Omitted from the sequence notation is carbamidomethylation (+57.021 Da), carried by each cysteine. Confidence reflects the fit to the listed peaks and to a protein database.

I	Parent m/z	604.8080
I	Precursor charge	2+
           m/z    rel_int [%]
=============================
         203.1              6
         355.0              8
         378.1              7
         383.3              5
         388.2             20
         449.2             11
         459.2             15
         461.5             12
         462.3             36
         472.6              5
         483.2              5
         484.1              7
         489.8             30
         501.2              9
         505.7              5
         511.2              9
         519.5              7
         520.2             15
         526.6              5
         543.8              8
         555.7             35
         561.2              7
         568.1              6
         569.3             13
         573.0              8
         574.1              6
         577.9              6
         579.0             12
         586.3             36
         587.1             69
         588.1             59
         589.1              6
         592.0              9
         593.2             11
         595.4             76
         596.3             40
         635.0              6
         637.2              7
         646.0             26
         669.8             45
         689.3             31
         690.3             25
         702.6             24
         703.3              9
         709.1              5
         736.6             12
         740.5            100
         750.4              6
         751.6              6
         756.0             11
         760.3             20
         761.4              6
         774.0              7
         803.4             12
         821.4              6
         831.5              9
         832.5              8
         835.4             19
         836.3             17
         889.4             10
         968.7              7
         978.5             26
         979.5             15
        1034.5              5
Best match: VMFAATEAGGVR (0.99)
Modifications: none
Molecular formula: C52H85N15O16S
Monoisotopic mass: 1207.6019 Da
Mass error: -0.4 ppm
Residues whose order the peaks leave open: T6-E7, G9-V11
Marked peaks: 203.1 = a2 | 378.1 = b3 | 388.2 = y4 | 449.2 = b4 | 459.2 = y5 | 489.8 = y10^2 | 520.2 = b5 | 555.7 = y11^2 | 593.2 = a6 | 595.4 = precursor-18^2 | 689.3 = y7 | 760.3 = y8 | 761.4 = y8 iso1 | 821.4 = b8 | 831.5 = y9 | 978.5 = y10 | 979.5 = y10 iso1 | 1034.5 = b11

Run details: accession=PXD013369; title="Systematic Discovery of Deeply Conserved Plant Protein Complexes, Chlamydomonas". Derived from Chlamydomonas reinhardtii. Recorded for this sample: run type: fraction series; strain: UTEX 2337 (cell wall-less); material: whole cells; extract: nuclear extract (CelLytic PN kit); method: size exclusion fractionation (BioSep-SEC-s4000), Orbitrap Fusion; fraction: 14. The digesting enzyme was trypsin. MS2 resolution: low (0.5 m/z tolerance).